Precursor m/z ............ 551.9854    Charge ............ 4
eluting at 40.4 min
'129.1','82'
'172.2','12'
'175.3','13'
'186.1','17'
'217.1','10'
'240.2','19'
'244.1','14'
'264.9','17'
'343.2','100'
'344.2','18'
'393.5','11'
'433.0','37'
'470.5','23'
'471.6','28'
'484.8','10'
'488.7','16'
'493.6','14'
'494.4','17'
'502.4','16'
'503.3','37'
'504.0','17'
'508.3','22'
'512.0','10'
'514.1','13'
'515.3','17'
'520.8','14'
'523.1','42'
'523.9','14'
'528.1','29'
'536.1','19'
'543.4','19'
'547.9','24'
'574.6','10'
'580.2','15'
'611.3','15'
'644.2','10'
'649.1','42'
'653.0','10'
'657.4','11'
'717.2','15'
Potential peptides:
1) EKEDT(+79.97)PEHDEEEEGKPAR [99%]
Monoisotopic mass: 2203.8907 Da | Intensity explained: 37% | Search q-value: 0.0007 | Protein match: Transcription initiation factor TFIID subunit 2 (TAF2, P23255) | Measured neutral mass: 2203.912 Da | Residues the ladder does not order: E1-D4, T5-E7, G14-K15, P16-A17
Ion assignments:
| m/z | ion |
|---|---|
| 343.2 | y3 |
| 523.1 | y9^2 |
| 649.1 | y11^2 |
| 433.0 | y11^3 |
| 240.2 | b2-H2O |
| 264.9 | y5^2 |
| 502.4 | b4 |
| 580.2 | y10^2 |
| 175.3 | y1 |
| 172.2 | y3^2 |
| 657.4 | y6 |

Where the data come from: The sample comes from Saccharomyces cerevisiae. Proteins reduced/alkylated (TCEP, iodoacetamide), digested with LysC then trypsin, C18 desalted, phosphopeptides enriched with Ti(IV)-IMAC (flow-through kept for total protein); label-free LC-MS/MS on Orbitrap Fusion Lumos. The peptides come from proteins digested with trypsin. The instrument in this experiment was Orbitrap Fusion Lumos. Low-resolution MS/MS; allow 0.5 m/z on fragment masses.